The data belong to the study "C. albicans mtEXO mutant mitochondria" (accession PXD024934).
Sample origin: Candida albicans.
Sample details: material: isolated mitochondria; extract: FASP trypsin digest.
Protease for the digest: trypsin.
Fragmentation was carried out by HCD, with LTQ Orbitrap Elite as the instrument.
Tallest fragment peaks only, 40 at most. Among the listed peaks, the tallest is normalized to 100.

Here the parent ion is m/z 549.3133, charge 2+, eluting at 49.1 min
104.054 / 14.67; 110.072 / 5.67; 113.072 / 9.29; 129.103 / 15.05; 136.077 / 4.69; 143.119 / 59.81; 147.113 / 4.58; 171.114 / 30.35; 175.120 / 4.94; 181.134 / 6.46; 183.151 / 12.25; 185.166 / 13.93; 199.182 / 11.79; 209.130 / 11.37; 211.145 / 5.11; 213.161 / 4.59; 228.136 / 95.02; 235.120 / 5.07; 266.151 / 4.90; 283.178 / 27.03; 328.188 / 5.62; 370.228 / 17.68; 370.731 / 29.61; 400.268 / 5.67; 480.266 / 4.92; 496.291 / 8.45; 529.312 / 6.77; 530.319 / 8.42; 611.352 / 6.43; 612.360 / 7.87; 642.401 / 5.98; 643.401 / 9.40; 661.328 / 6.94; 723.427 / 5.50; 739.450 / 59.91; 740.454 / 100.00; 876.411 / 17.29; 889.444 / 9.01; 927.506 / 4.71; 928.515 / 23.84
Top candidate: GIGMPIERPK
Confidence: 99%
Runners-up: -
PTMs: none; Chemical formula: C48H84N14O13S; Precursor mass error: +5.2 ppm; Explained intensity: 50%; Cleavages seen: 7 of 9; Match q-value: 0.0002; Protein's organism: Candida albicans; Measured neutral mass: 1096.612 Da; Residues the ladder does not order: G1-I2, R8-P9
Identified fragments:
* 228.136 = b3
* 739.450 = y6
* 143.119 = a2
* 171.114 = b2
* 370.228 = y6^2
* 129.103 = y1-H2O
* 104.054 = imm. M
* 183.151 = int. PI-CO
* 496.291 = int. PIER
* 529.312 = y4
* 642.401 = y5
* 400.268 = y3
* 211.145 = int. PI
* 927.506 = y8
* 147.113 = y1